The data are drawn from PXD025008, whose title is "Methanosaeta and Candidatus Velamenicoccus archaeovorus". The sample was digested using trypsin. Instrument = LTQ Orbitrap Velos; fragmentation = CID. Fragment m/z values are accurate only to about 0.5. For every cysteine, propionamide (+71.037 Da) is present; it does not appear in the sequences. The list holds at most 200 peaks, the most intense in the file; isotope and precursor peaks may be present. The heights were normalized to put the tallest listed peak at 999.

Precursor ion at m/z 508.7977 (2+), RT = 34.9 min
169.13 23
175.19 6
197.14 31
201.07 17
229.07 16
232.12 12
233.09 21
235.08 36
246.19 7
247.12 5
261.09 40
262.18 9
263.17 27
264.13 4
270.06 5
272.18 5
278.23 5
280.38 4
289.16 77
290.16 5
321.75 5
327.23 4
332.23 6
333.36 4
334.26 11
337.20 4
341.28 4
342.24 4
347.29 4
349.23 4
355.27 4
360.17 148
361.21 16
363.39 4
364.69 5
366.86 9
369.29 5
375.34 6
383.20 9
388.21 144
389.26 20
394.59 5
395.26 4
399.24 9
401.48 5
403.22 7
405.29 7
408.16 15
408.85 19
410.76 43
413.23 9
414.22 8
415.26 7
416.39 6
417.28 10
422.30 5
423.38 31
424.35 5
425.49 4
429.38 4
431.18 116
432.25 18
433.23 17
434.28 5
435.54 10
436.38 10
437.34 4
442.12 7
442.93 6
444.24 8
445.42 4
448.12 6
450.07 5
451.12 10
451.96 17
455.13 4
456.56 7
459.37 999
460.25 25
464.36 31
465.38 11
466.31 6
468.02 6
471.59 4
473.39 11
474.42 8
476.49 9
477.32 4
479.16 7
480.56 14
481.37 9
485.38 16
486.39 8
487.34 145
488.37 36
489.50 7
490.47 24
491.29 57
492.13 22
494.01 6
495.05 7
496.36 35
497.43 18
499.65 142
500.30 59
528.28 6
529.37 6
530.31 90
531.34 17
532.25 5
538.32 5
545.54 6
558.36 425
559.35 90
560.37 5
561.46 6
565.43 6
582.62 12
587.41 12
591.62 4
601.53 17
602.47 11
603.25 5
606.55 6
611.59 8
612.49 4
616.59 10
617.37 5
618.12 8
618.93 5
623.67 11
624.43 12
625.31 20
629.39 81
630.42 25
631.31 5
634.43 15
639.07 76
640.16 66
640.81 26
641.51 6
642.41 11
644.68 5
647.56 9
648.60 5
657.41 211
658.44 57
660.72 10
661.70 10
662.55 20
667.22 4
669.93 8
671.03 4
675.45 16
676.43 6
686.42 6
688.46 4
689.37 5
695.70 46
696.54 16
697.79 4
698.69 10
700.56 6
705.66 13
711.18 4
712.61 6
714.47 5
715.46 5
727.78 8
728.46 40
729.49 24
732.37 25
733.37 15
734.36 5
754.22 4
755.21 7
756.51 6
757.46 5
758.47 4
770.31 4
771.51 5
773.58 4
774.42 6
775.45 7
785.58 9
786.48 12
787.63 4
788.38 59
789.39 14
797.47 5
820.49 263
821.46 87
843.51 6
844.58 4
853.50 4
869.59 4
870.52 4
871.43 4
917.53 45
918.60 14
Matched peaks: 289.16 y3, 388.21 y4, 487.34 y5, 558.36 y6, 657.41 y7, 820.49 y8, 410.76 y8++, 917.53 y9, 197.14 b2, 360.17 b3, 530.31 b5, 629.39 b6, 728.46 b7, 169.13 a2, 431.18 a4, 459.37 b4 or y9++, 499.65 precursor-H2O++, 361.21 b3 isotope, 389.26 y4 isotope, 488.37 y5 isotope, 531.34 b5 isotope, 559.35 y6 isotope, 630.42 b6 isotope, 658.44 y7 isotope, 729.49 b7 isotope, 821.46 y8 isotope, 918.60 y9 isotope
Suggested sequence: VPYVAVVGGR - 99%
Formula: C47H77N13O12
Precursor mass error: -0.6 ppm
Cleavages seen: 7 of 9
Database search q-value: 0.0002
Observed mass: 1015.581 Da
Order not fixed by the main ion series: G8-R10